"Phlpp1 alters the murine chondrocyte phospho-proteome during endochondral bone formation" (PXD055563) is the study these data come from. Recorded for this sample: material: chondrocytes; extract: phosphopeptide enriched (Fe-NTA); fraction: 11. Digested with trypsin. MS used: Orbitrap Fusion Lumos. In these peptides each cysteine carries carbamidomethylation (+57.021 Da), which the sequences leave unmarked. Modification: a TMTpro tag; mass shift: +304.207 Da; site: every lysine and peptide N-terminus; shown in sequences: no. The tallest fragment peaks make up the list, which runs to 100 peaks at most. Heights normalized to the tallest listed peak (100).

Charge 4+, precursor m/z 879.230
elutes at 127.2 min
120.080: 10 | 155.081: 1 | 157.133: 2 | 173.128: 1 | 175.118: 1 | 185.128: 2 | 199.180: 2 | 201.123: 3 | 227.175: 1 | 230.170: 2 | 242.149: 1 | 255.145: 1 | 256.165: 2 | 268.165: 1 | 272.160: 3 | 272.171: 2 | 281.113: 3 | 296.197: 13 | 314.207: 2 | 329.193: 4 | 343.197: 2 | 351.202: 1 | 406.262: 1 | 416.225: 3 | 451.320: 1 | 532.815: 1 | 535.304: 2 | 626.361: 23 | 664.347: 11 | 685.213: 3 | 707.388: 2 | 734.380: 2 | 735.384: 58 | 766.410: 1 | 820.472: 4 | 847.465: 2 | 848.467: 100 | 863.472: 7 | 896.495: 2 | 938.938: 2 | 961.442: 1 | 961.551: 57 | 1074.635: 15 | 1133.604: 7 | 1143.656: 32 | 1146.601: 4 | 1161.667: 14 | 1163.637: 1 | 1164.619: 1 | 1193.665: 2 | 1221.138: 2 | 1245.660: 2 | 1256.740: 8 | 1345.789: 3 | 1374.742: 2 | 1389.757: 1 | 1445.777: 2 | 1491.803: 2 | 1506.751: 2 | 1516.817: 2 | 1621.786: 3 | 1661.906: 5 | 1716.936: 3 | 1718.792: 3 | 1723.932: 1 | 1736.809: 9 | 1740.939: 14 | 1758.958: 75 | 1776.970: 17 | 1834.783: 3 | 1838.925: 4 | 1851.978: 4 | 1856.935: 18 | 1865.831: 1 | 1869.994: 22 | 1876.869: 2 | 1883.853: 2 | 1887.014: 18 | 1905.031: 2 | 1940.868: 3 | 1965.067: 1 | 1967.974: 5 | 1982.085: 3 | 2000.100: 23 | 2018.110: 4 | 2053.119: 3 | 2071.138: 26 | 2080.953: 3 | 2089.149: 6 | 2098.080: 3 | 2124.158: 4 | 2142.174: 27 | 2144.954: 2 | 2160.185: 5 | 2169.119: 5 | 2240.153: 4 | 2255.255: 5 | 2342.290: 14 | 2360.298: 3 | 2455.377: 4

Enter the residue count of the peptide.
Residues: 31.

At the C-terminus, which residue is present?
It is arginine (R).

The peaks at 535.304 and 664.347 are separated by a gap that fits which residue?
Measured gap 129.043 versus residue mass 129.043: a match to glutamate (E).

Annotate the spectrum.
155.081: internal-PG
157.133: internal-AI-28
173.128: internal-IS-28
175.118: y1
185.128: internal-AI
199.180: internal-IL-28
201.123: internal-IS
227.175: internal-IL
242.149: internal-LQ
255.145: y2-17
256.165: internal-LAA
268.165: internal-PGL
272.160: internal-SLA
272.171: y2
296.197: internal-LIS-18
314.207: internal-LIS
329.193: y3
343.197: internal-LTQ
406.262: b1
416.225: y4
535.304: b2
626.361: y6
664.347: b3
707.388: a4
735.384: b4
820.472: a5
848.467: b5
863.472: y9-98
961.442: y9
961.551: b6
1074.635: b7
1143.656: b8-18
1161.667: b8
1256.740: b9-18
1345.789: b10
1491.803: y15-98
1661.906: y17-98
1758.958: y18-98
1838.925: y18-18
1856.935: y18
1887.014: y19-98
1967.974: y19-17
2000.100: y20-98
2071.138: y21-98
2098.080: y20
2142.174: y22-98
2169.119: y21
2240.153: y22
2255.255: y23-98
2342.290: y24-98
2455.377: y25-98

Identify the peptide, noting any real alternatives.
TEEAILISLAALQPGLTQVGSRPAS[Phospho]PLSGPR [99%]